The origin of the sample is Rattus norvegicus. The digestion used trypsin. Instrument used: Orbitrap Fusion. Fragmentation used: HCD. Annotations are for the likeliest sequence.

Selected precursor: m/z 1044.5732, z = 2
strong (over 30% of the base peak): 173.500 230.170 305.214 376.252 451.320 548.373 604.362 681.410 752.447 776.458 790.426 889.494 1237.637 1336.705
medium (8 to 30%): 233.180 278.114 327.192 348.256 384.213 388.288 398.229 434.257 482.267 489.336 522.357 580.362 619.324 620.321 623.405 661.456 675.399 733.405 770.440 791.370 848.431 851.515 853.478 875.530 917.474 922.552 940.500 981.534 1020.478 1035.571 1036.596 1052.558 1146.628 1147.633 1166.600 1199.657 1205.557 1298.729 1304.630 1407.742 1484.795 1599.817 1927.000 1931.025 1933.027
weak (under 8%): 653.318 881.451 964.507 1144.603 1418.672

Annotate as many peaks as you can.
y1 +K[TMTpro] (451.320) | y2 +E (580.362) | y3 +T (681.410) | y4 +A (752.447) | y5 +V (851.515) | y6 +A (922.552) | y7 +N (1036.596) | y8 +Y (1199.657) | y9 +V (1298.729) | y11 +AD (1484.795) | y12 +D (1599.817) | b1 +[TMTpro]-A (376.252) | b2 +L (489.336) | b3 +D (604.362) | b4 +A (675.399) | b5 +D (790.426) | b6 +V (889.494) | b7 +Y (1052.558) | b8 +N (1166.600) | b9 +A (1237.637) | b10 +V (1336.705) | b11 +A (1407.742) | a1 (348.256) | precursor-H2O++ (1035.571) | int. YN (278.114) | tag ion (305.214)

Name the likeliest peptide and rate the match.
[TMTpro]-ALDADVYNAVATEK[TMTpro] (0.99)

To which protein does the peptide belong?
RNA ligase 1 (Q6AXM9), residues 44 to 57 (other genes whose proteins hold it: 1).

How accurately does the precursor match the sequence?
The calculated m/z comes out at 1044.5771, for an error of -3.7 ppm.